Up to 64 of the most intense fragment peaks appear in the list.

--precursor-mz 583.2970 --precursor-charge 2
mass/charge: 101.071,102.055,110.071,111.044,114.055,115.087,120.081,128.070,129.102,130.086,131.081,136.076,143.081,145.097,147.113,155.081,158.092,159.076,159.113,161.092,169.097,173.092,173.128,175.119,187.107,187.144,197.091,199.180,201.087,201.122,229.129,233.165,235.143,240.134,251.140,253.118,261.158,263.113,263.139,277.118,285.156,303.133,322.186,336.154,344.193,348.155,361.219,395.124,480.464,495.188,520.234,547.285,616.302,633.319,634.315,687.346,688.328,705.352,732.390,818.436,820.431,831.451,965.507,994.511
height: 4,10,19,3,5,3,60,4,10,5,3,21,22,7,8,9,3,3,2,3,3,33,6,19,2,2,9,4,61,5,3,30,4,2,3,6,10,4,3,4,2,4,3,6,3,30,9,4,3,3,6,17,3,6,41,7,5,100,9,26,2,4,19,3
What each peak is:
175.119,y1 +R
361.219,y3 +SV
547.285,y5 +GE
634.315,y6 +S
705.352,y7 +A
818.436,y8 +I
965.507,y9 +F
201.087,b2 +AE
348.155,b3 +F
158.092,y1-NH3
344.193,y3-NH3
616.302,y6-H2O
687.346,y7-H2O
688.328,y7-NH3
173.092,a2
131.081,internal AS-CO
159.076,internal AS
159.113,internal SV-CO
169.097,internal SV-H2O
187.107,internal SV
233.165,internal FI-CO
261.158,internal FI
277.118,internal EF
102.055,E immonium
120.081,F immonium
Best hit: AEFIASGESVR
Confidence: firm, 99%
PTMs: none | Calculated monoisotopic mass: 1164.5775 Da | Error: +1.7 ppm | Bond coverage: 7 of 10 | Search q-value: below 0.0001 | Protein match: CWF19-like protein 2 homolog (CG9213, Q9VXT5) | Residues: 318-328 | Protein's organism: Drosophila melanogaster | Order not fixed by the main ion series: A1-E2, G7-E8, S9-V10

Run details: The sample is from Drosophila melanogaster. For digestion, trypsin was used. Measured on Q Exactive (HCD).